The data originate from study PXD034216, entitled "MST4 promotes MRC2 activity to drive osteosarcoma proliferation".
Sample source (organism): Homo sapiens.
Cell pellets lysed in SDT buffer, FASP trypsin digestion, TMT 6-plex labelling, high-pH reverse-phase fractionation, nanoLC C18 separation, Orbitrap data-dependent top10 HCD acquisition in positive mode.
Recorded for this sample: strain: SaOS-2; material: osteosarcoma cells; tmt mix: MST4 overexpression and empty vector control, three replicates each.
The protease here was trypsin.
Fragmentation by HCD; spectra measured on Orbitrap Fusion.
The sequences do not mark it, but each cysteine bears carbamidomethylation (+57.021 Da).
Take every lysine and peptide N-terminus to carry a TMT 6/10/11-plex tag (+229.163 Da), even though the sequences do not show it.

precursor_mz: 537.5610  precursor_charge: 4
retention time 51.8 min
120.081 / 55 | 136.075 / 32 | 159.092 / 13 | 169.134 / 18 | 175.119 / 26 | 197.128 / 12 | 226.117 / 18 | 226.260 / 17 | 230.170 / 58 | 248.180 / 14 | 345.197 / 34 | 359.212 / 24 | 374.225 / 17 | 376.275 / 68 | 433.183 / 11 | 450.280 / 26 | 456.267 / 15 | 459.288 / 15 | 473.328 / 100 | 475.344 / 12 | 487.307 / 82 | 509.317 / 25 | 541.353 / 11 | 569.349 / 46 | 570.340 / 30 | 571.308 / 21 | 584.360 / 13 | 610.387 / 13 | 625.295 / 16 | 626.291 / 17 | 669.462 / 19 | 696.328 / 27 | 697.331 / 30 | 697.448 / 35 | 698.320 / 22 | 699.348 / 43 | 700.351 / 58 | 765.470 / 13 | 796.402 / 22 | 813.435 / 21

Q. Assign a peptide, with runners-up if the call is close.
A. {"GSLPILPQGCVWHPK": "very strong"}

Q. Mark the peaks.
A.
* 159.09 = imm(W)
* 230.17 = tag ion
* 374.23 = b2
* 376.28 = y1
* 473.33 = y2
* 487.31 = b3
* 584.36 = b4
* 610.39 = y3
* 697.45 = b5